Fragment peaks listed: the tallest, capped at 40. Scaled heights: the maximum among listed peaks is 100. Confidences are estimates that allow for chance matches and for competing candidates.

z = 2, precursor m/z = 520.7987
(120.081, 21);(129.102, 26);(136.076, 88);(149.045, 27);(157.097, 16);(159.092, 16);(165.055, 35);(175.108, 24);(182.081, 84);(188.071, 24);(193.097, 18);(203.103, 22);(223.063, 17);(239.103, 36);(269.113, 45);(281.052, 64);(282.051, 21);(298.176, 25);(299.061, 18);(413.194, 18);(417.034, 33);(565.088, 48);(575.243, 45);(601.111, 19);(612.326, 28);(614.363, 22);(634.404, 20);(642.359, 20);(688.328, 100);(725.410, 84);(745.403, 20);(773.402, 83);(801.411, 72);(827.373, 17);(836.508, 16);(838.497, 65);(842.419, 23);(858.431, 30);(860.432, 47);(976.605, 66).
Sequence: TTILAKHAW (secure, 99%)
Chemical formula: C49H77N13O12
Backbone bonds with an ion: 5 of 8
Protein match: Vesicle-associated membrane protein 7 (VAMP7, P51809)
Location: 12-20
Species: Homo sapiens
Ion assignments:
* 413.194 = y3
* 612.326 = y5
* 725.410 = y6
* 838.497 = y7
* 203.103 = b2
* 836.508 = b8
* 298.176 = b3-H2O
* 175.108 = a2
* 159.092 = immonium W
Likely also present: LTDRGVMSY [z=2] - y1 182.081, y2 269.113, b6 642.359, b7 773.402, y7 827.373, b8 860.432

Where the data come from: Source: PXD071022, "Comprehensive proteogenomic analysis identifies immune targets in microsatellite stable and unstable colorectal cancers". The sample derives from Homo sapiens. Sample conditions: material: primary tumor tissue (colon); clinical group: colorectal adenocarcinoma; extract: HLA class I peptides (W6/32 immunoprecipitation). No protease digestion was performed before the peptides were measured. The instrument used was Orbitrap Ascend.